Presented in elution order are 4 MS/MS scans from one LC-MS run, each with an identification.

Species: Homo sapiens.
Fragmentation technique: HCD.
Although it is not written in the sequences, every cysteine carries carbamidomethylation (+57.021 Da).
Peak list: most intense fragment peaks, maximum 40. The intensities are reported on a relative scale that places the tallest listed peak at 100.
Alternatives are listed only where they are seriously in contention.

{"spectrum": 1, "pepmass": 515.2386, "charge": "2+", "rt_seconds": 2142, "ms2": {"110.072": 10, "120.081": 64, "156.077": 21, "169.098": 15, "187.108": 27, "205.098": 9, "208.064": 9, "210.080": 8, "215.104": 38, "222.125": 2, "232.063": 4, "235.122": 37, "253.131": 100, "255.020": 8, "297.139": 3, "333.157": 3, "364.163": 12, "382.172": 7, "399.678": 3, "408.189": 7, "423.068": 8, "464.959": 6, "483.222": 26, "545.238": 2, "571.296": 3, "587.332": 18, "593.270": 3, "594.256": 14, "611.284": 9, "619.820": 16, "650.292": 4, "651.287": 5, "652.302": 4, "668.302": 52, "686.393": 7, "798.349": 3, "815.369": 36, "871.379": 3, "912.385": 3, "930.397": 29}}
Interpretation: VDFGQTEPH (0.99)
Labelled peaks:
- immonium H, 110.072
- immonium F, 120.081
- y1, 156.077
- a2, 187.108
- internal FG, 205.098
- b2, 215.104
- y2-18, 235.122
- y2, 253.131
- y5-18(2+), 297.139
- internal FGQ, 333.157
- y3-18, 364.163
- y3, 382.172
- y7-17(2+), 399.678
- y7(2+), 408.189
- y4, 483.222
- y5-18, 593.270
- y5-17, 594.256
- y5, 611.284
- y6-18, 650.292
- y6, 668.302
- y7-17, 798.349
- y7, 815.369
- y8-18, 912.385
- y8, 930.397

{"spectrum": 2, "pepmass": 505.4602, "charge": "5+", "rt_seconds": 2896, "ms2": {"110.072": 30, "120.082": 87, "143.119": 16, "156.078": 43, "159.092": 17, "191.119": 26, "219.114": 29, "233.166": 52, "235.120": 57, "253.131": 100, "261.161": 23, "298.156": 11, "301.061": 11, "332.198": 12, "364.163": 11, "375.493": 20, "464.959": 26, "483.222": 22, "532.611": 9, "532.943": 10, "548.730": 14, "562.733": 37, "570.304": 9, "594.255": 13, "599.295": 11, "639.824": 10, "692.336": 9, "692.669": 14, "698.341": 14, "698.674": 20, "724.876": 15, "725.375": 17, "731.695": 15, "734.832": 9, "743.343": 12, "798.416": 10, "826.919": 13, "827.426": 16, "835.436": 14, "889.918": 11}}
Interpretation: IFAVWKGHVGQDRVDFGQTEPH (0.90)
Labelled peaks:
- immonium H, 110.072
- immonium F, 120.082
- y1, 156.078
- immonium W, 159.092
- internal FA-28, 191.119
- internal FA, 219.114
- a2, 233.166
- y2-18, 235.120
- y2, 253.131
- b2, 261.161
- b3, 332.198
- y3-18, 364.163
- y4, 483.222
- b15(3+), 570.304
- y5-17, 594.255
- y18(3+), 698.341
- y18(3+) M+1, 698.674
- y13-17(2+), 734.832
- y13(2+), 743.343
- y16(2+), 889.918

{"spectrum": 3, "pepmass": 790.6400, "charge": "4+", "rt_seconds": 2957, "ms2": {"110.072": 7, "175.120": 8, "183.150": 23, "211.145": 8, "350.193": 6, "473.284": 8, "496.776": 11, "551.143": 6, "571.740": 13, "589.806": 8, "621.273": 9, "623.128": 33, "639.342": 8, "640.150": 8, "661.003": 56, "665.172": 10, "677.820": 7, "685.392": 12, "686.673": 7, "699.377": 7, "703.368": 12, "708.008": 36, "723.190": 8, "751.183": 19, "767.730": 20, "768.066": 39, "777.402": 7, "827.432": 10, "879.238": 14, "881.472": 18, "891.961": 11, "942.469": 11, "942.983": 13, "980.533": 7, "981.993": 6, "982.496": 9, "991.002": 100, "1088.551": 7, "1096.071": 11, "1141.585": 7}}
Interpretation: [Acetyl]-GKCLPDQQPIPTETFQVADRHPEVAQR (0.90)
Labelled peaks:
- immonium H, 110.072
- y1, 175.120
- internal LP-28, 183.150
- internal LP, 211.145
- y6(2+), 350.193
- y4, 473.284
- y8(2+), 496.776
- y10(2+), 589.806
- y11(2+), 639.342
- y17(3+), 661.003
- y6, 699.377
- y12(2+), 703.368
- y14(2+), 827.432
- y15(2+), 891.961
- y16(2+), 942.469
- y17-18(2+), 981.993
- b17-18(2+), 982.496
- y17(2+), 991.002
- y19(2+), 1096.071

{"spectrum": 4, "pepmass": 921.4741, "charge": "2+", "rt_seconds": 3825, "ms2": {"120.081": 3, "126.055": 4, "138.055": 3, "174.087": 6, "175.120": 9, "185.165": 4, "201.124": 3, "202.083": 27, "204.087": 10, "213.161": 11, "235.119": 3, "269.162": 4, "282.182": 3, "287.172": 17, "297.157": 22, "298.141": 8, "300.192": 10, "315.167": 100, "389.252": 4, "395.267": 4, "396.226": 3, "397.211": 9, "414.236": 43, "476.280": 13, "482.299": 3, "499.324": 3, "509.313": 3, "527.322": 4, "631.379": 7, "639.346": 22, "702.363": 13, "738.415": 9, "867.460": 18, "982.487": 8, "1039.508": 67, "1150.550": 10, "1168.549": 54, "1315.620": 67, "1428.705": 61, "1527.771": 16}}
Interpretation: NSLVLFEGDEVYSTIR (0.99)
Labelled peaks:
- immonium F, 120.081
- a2, 174.087
- y1, 175.120
- internal LV-28, 185.165
- internal SL, 201.124
- b2, 202.083
- internal LV, 213.161
- internal SLV-18, 282.182
- a3, 287.172
- b3-18, 297.157
- b3-17, 298.141
- internal SLV, 300.192
- b3, 315.167
- y3, 389.252
- b4-18, 396.226
- b4-17, 397.211
- b4, 414.236
- y4, 476.280
- a5, 499.324
- b5-18, 509.313
- b5, 527.322
- y5, 639.346
- y6, 738.415
- y7, 867.460
- y8, 982.487
- y9, 1039.508
- y10-18, 1150.550
- y10, 1168.549
- y11, 1315.620
- y12, 1428.705
- y13, 1527.771